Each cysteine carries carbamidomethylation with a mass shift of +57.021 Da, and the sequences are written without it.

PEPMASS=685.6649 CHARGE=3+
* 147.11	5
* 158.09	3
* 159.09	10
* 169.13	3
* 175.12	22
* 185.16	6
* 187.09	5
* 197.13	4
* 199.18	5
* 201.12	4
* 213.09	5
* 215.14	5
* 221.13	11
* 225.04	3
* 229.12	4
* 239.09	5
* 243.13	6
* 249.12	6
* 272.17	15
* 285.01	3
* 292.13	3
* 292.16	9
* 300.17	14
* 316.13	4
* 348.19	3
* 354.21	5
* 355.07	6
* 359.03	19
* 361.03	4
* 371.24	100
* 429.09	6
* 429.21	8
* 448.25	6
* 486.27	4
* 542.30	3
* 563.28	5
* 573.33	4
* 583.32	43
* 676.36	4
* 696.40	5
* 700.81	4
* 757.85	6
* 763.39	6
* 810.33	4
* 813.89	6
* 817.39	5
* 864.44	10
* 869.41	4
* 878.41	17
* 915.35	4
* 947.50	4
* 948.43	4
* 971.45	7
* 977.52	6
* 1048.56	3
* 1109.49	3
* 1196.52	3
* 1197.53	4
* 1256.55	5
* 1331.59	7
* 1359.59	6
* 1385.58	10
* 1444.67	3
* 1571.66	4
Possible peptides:
  IWELIDAMDSYIPDPVR, carrying a sodium ion in place of a proton (+21.982 Da) at an undetermined site 90%
Neutral mass: 2053.973 Da
Annotation: 371.24 is y3, 583.32 is y5, 175.12 is y1, 878.41 is y15++, 272.17 is a2, 300.17 is b2, 159.09 is immonium W, 292.16 is y5++, 429.21 is b3, 971.45 is y16++, 1331.59 is a11, 813.89 is y14++, 1359.59 is b11, 243.13 is int. EL, 213.09 is int. PD, 354.21 is y3-NH3, 696.40 is y6, 215.14 is int. EL-CO, 316.13 is int. WE, 1197.53 is b10 13C, 197.13 is int. PV, 700.81 is y12++, 869.41 is y15-H2O++, 486.27 is y4, 1196.52 is b10, 542.30 is b4, 1109.49 is b9, 169.13 is int. PV-CO, 158.09 is y1-NH3

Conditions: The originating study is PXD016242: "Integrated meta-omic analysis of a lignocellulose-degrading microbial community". Conditions of this sample: organism: SEM1b microbial consortium (Ruminiclostridium thermocellum, Coprothermobacter proteolyticus, Methanothermobacter thermautotrophicus and others); material: cells from culture; medium: spruce cellulose medium; time: 18 h. Proteins were proteolysed with trypsin. The measurements used Q Exactive as the mass spectrometer and HCD for fragmentation.